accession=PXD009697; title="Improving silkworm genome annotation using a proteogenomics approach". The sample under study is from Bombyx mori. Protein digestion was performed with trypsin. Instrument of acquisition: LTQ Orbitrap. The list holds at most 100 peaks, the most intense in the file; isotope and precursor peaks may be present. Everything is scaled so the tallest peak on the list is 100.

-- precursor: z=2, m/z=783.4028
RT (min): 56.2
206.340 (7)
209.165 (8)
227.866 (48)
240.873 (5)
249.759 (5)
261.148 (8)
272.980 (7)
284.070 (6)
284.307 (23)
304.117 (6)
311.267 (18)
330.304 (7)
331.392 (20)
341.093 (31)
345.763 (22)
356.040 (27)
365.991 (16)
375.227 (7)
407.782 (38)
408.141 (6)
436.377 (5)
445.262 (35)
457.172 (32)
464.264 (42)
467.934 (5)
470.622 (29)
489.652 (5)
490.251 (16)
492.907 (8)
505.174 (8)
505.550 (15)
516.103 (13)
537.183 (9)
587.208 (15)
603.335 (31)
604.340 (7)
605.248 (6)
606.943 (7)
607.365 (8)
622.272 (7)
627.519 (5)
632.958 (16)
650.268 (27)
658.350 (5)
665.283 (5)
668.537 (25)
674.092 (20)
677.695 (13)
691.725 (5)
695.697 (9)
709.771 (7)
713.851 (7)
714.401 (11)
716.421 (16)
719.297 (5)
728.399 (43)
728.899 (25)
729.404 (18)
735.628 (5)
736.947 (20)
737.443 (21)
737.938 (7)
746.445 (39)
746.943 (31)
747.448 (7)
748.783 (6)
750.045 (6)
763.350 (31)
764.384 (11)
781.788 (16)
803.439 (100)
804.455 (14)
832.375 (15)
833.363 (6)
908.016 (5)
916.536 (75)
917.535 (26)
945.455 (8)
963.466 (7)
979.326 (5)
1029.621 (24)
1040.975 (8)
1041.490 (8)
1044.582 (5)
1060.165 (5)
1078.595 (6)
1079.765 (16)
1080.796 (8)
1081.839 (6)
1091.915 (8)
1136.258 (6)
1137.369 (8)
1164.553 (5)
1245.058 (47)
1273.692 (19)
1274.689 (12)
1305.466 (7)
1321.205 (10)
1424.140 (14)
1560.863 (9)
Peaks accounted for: 375.227 -> y3+ +DLK | 490.251 -> y4+ +N(+0.98) | 603.335 -> y5+ +I | 716.421 -> y6+ +I | 916.536 -> y8+ +IS | 1029.621 -> y9+ +I | 1273.692 -> y11+ +DQ(+0.98) | 408.141 -> b3+ +YED | 537.183 -> b4+ +Q(+0.98) | 650.268 -> b5+ +I | 763.350 -> b6+ +I | 963.466 -> b8+ +SI | 832.375 -> b7-H2O+ | 833.363 -> b7-NH3+ | 945.455 -> b8-H2O+ | 622.272 -> a5+ | 604.340 -> y5+ 13C | 917.535 -> y8+ 13C | 1274.689 -> y11+ 13C
Proposed sequence: YEDQ(+0.98)IISIIN(+0.98)DLK - near certain
Chemical formula: C70H112N14O26
Calculated monoisotopic mass: 1564.7872 Da
Mass error: +2.4 ppm
Bond coverage: 9 of 12
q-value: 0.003
Measured neutral mass: 1564.791 Da
Order not fixed by the main ion series: Y1-E2, D11-K13